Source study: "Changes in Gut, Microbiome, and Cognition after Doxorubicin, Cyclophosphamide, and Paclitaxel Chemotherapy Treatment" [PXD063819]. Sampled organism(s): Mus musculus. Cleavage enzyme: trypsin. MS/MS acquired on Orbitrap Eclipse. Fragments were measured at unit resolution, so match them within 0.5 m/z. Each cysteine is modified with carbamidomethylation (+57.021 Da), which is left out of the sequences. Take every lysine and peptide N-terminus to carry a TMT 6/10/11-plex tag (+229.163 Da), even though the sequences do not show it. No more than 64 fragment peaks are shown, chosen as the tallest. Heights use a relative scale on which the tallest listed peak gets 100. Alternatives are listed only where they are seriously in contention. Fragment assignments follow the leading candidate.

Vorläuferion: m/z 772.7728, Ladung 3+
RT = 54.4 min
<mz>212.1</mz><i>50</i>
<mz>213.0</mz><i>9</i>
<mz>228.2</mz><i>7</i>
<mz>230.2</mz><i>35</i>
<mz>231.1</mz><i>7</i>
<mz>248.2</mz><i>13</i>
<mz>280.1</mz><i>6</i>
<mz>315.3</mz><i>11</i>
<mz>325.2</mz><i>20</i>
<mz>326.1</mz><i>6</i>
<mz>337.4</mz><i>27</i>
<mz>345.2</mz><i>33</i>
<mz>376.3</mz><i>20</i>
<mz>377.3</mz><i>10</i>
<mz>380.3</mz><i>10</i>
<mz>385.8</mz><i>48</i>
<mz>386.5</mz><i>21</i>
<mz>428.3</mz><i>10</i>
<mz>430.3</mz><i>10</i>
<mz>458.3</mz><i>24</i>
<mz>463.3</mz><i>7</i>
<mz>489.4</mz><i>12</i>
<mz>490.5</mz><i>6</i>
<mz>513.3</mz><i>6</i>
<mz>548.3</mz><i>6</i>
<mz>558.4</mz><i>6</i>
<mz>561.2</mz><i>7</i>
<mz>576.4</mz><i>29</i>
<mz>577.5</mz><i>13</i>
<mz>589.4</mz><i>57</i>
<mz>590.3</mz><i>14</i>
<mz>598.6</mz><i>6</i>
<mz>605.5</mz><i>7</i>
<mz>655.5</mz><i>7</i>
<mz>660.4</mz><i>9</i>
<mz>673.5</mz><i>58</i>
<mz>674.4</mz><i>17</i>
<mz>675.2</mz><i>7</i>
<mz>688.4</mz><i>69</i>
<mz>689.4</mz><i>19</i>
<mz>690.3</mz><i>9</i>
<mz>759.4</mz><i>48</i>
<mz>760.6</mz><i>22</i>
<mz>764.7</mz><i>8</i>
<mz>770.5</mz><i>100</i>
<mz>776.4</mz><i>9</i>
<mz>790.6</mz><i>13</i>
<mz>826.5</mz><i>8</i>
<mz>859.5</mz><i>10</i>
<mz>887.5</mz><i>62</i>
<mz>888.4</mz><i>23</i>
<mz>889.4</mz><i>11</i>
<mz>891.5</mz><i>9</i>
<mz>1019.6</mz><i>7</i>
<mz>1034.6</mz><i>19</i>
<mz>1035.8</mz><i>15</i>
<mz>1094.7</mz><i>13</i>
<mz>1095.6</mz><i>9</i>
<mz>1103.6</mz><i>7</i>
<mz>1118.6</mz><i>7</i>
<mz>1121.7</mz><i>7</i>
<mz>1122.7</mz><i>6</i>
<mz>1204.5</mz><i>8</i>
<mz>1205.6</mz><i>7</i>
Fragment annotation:
- y_1, 376.3
- y_2, 489.4
- y_3, 576.4
- y_4, 673.5
- y_4(2+), 337.4
- y_5, 770.5
- y_5(2+), 385.8
- y_8, 1094.7
- y_9(2+), 598.6
- b_1, 345.2
- b_2, 458.3
- b_3, 589.4
- b_4, 688.4
- b_5, 759.4
- b_5(2+), 380.3
- b_6, 887.5
- b_7, 1034.6
- b_8, 1121.7
- y_3-H2O, 558.4
- y_4-H2O, 655.5
- b_8-H2O, 1103.6
- a_2, 430.3
- a_6, 859.5
- b_10(2+) or a_4, 660.4
- y_3 iso1, 577.5
- b_3 iso1, 590.3
- y_4 iso1, 674.4
- b_4 iso1, 689.4
- b_5 iso1, 760.6
- b_6 iso1, 888.4
- b_7 iso1, 1035.8
- y_8 iso1, 1095.6
- b_8 iso1, 1122.7
Peptide call: DLMVAQFSTPNLPPSLK (very strong, 99%)
Mods: only the fixed ones; Mass error: +0.0 ppm; Bond coverage: 14 of 16